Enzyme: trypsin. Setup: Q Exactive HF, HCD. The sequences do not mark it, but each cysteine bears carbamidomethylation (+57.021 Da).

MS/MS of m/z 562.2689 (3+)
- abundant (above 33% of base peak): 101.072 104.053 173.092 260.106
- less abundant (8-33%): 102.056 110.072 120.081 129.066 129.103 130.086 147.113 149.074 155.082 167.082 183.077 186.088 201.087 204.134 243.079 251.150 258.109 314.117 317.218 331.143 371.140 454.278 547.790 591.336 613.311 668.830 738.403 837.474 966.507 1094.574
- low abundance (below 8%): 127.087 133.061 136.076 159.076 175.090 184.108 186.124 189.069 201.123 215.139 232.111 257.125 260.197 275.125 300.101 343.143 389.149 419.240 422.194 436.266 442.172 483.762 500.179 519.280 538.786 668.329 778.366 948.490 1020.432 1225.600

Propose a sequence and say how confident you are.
{"EAMQMGAEVFHHLGK": "99%"}

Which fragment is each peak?
101.072 = Imm-Q | 102.056 = a1 | 104.053 = Imm-M | 110.072 = Imm-H | 120.081 = Imm-F | 129.066 = int GA | 129.103 = y1-H2O | 130.086 = y1-NH3 | 147.113 = y1 | 173.092 = a2 | 183.077 = b2-H2O | 186.124 = y2-H2O | 189.069 = int MG | 201.087 = b2 | 204.134 = y2 | 232.111 = int MQ-CO | 251.150 = int HL | 258.109 = int GAE | 260.106 = int MQ | 275.125 = int HH | 314.117 = b3-H2O | 317.218 = y3 | 331.143 = int AMQ | 389.149 = int MGAE | 419.240 = y7²⁺ | 422.194 = int FHH | 436.266 = y4-H2O | 442.172 = b4-H2O | 454.278 = y4 | 483.762 = y8²⁺ | 519.280 = y9²⁺ | 538.786 = y10-H2O²⁺ | 547.790 = y10²⁺ | 591.336 = y5 | 613.311 = y11²⁺ | 668.329 = y12-H2O²⁺ | 668.830 = y12-NH3²⁺ | 738.403 = y6 | 837.474 = y7 | 966.507 = y8 | 1094.574 = y10

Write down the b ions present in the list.
b2.

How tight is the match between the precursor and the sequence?
Taking 562.2693 as the calculated m/z, the error equals -0.7 ppm.

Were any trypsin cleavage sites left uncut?
None present.